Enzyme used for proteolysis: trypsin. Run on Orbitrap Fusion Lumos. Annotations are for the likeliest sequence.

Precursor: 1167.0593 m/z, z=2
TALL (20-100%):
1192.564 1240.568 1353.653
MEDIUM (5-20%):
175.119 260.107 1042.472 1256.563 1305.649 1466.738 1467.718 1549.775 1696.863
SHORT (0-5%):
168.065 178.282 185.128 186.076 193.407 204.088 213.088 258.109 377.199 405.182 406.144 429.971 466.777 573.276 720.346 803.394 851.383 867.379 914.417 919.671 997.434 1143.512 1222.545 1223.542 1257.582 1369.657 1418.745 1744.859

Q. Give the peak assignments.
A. y12 at 1240.568; y13 at 1353.653; y14 at 1466.738; y15-CH4SO at 1549.775; int. MQ at 260.107; y1 at 175.119; y10 at 1042.472; int. QE at 258.109; y12-NH3 at 1223.542; y8 at 914.417; int. QEF at 405.182; y3 at 377.199; b6 at 720.346; y12-H2O at 1222.545; y11 at 1143.512; b7 at 867.379; b2 at 185.128; b5 at 573.276

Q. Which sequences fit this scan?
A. LAMQEFM(ox)LLPTGASSFSEAMR
Confidence: confident, 98%

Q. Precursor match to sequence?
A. theoretical_mz=1167.0524; error=+5.9 ppm.

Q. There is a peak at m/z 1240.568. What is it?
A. m/z 1240.568 is assigned as y12, that is, the last 12 residues (PTGASSFSEAMR), charge 1+.

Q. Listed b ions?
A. b2, b5, b6 and b7.

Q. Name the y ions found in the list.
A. y1, y3, y8, y10, y11, y12, y13 and y14.